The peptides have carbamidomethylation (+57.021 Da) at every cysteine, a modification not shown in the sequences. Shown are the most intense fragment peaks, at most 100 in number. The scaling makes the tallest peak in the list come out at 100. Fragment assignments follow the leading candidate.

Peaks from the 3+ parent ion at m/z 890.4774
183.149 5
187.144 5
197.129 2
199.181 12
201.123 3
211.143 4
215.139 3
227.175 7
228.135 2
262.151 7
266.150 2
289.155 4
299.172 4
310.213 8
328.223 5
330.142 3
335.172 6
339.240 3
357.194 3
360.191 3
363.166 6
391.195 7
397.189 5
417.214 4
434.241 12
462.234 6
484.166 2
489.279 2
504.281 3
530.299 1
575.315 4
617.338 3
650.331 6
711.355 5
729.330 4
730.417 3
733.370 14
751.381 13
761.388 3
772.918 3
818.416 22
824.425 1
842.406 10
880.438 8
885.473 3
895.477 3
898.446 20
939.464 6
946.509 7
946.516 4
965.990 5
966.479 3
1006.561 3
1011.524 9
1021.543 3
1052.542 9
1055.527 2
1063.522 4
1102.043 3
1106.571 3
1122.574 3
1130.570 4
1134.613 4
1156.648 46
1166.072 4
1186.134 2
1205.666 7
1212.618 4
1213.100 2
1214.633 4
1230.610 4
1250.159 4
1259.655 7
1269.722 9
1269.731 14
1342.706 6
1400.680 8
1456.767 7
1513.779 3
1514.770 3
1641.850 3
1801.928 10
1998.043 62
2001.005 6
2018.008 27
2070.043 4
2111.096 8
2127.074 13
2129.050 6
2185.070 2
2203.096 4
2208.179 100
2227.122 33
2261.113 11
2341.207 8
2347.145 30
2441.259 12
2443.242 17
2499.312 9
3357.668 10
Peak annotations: 262.151 -> y(2) | 391.195 -> y(3) | 504.281 -> y(4) | 575.315 -> y(5) | 761.388 -> y(6) | 818.416 -> y(7) | 946.509 -> y(8) | 530.299 -> y(9)(2+) | 1156.648 -> y(10) | 1269.731 -> y(11) | 1641.850 -> y(14) | 885.473 -> y(15)(2+) | 1998.043 -> y(17) | 2111.096 -> y(18) | 2208.179 -> y(19) | 1186.134 -> y(20)(2+) | 1214.633 -> y(21)(2+) | 2499.312 -> y(22) | 1250.159 -> y(22)(2+) | 299.172 -> b(4) | 462.234 -> b(5) | 1400.680 -> b(13) | 1513.779 -> b(14) | 1011.524 -> b(10)-NH3 | 434.241 -> a(5) | 183.149 -> int(PL-CO) | 211.143 -> int(PL) | 339.240 -> int(PLK) | 357.194 -> int(PMK) | 363.166 -> int(AAGY) | 1514.770 -> b(14) isotope
Likeliest peptide: VAAGYPLPMKQEDIPLKGWAIESR, 99%
Modifications: none | Mass error: +2.1 ppm | Explained intensity: 44% | Cleavages seen: 18 of 23 | Precursor neutral mass: 2668.410 Da

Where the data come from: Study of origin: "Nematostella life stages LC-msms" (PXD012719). This sample is of Nematostella vectensis origin. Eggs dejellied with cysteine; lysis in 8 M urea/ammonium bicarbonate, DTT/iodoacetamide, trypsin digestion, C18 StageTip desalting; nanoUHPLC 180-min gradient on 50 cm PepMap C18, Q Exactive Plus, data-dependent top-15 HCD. Digestion: trypsin. Fragment m/z values are singly charged equivalents where a charge could be assigned, and as recorded otherwise.